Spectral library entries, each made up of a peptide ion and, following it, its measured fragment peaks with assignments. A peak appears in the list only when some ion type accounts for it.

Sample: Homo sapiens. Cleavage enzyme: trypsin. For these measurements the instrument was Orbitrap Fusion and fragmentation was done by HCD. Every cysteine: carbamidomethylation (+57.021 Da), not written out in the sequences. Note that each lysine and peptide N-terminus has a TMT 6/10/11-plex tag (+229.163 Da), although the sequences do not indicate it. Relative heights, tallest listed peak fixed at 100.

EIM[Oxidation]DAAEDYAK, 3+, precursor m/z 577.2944
136.075; 49.3 = immonium Y
173.092; 6.7 = int. AE-CO
201.086; 9.7 = int. AE
227.065; 5.5 = int. ED-H2O
230.170; 66.3 = whole tag
245.077; 5.0 = int. ED
316.113; 5.1 = int. AED
359.209; 11.6 = b(1)
376.275; 100.0 = y(1)
444.301; 7.3 = a(2)
447.311; 58.2 = y(2)
472.294; 25.9 = b(2)
610.378; 20.2 = y(3)
670.360; 23.1 = b(4)-CH4SO
725.404; 19.5 = y(4)
734.357; 53.8 = b(4)
741.397; 10.9 = b(5)-CH4SO
805.398; 17.5 = b(5)
854.441; 8.8 = y(5)
876.429; 7.9 = b(6)
996.512; 5.3 = y(7)
1056.504; 8.7 = b(8)-CH4SO
Match probability: 99%

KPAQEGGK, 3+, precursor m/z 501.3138
230.169; 100.0 = whole tag
294.217; 28.0 = b(1)²⁺
297.155; 9.4 = int. PAQ
376.275; 7.9 = y(1)
442.292; 21.1 = b(4)²⁺
458.262; 9.2 = y(7)²⁺
490.316; 44.0 = y(3)
495.638; 14.3 = precursor-NH3³⁺
506.813; 13.4 = b(5)²⁺
559.430; 11.1 = a(1)
587.430; 20.7 = b(1)
619.362; 29.0 = y(4)
747.416; 14.7 = y(5)
915.508; 63.4 = y(7)
Match probability: 99%

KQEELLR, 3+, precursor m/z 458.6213
158.092; 16.1 = y(1)-NH3
175.118; 78.1 = y(1)
230.169; 27.0 = whole tag
271.176; 14.1 = y(2)-NH3
294.219; 6.8 = b(1)²⁺
401.287; 12.1 = y(3)
422.768; 21.4 = b(3)²⁺
487.287; 100.0 = b(4)²⁺
543.831; 27.7 = b(5)²⁺
787.430; 14.8 = y(6)
Match probability: 95%

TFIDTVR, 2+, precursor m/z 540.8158
120.081; 14.9 = immonium F
158.091; 17.4 = y(1)-NH3
173.128; 12.0 = int. TV-CO
175.118; 100.0 = y(1)
201.123; 6.0 = int. TV
230.170; 60.0 = whole tag
257.160; 9.0 = y(2)-NH3
274.188; 6.7 = y(2)
303.223; 9.2 = a(1)
331.215; 32.0 = b(1)
375.234; 82.5 = y(3)
450.290; 7.8 = a(2)
473.231; 6.6 = y(4)-NH3
478.285; 33.7 = b(2)
490.259; 6.4 = y(4)
591.371; 20.7 = b(3)
603.347; 5.9 = y(5)
706.396; 91.4 = b(4)
750.411; 15.4 = y(6)
779.446; 8.2 = a(5)
789.439; 15.2 = b(5)-H2O
807.441; 38.7 = b(5)
Match probability: 99%

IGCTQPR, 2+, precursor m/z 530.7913
158.092; 20.5 = y(1)-NH3
175.119; 25.6 = y(1)
218.059; 7.2 = int. GC
230.170; 100.0 = whole tag
255.145; 68.1 = y(2)-NH3
272.171; 32.7 = y(2)
315.258; 25.4 = a(1)
343.253; 23.3 = b(1)
501.275; 6.5 = y(4)
560.305; 35.0 = b(3)
633.361; 14.7 = a(4)
643.339; 9.2 = b(4)-H2O
661.353; 31.7 = b(4)
718.327; 51.2 = y(6)
761.417; 19.6 = a(5)
789.409; 34.2 = b(5)
Match probability: 99%